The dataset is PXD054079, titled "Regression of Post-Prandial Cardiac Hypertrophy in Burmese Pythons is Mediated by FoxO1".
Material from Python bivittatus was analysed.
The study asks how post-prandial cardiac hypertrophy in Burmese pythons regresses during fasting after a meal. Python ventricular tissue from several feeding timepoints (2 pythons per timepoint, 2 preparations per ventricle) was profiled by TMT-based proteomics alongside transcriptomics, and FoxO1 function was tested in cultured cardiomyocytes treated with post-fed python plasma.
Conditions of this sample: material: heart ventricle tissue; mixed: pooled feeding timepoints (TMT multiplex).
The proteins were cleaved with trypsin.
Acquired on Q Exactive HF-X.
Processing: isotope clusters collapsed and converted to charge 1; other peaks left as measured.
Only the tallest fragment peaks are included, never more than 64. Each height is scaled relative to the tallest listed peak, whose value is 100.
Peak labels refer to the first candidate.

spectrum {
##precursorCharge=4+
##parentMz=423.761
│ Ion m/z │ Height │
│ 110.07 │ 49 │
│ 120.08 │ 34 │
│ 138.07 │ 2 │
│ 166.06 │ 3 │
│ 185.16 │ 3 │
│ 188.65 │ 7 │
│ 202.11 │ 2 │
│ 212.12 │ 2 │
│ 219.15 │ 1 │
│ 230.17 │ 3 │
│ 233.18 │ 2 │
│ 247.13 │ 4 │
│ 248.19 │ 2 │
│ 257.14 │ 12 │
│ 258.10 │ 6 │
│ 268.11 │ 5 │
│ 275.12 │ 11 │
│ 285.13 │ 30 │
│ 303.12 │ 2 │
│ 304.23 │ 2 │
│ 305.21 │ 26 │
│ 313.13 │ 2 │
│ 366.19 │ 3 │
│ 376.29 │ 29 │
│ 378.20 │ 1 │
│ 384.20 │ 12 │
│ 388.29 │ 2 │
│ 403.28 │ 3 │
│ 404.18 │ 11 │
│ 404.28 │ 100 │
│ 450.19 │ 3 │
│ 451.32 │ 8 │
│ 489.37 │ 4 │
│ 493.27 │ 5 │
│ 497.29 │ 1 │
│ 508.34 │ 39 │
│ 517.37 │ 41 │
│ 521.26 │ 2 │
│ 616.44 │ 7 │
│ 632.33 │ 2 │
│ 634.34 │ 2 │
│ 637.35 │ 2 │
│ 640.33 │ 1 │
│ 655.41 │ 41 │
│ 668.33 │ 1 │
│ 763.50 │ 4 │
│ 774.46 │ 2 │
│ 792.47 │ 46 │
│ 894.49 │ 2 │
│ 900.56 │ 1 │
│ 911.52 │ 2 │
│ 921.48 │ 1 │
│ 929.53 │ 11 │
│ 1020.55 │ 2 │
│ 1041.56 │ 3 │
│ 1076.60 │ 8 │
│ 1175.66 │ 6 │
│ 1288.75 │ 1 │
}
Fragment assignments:
- 451.32: y1
- 508.34: y2
- 655.41: y3
- 792.47: y4
- 929.53: y5
- 1076.60: y6
- 1175.66: y7
- 1288.75: y8
- 404.28: b1
- 517.37: b2
- 616.44: b3
- 763.50: b4
- 900.56: b5
- 774.46: y4-H2O
- 376.29: a1
- 489.37: a2
- 247.13: internal HH-CO
- 257.14: internal FH-CO
- 275.12: internal HH
- 285.13: internal FH
- 384.20: internal VFH
- 497.29: internal IVFH
- 521.26: internal VFHH
- 110.07: H immonium
- 120.08: F immonium
- 305.21: whole tag
Best match: (tmtpro)-VIVFHHFGK(tmtpro)
ID confidence: 0.99
PTMs: a TMTpro tag on the N-terminus and a TMTpro tag on K9
Molecular formula: C70[13C]14H128N16[15N]4O16
Explained intensity: 85%
Bonds covered: 8 of 8
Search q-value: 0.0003
Neutral mass: 1691.015 Da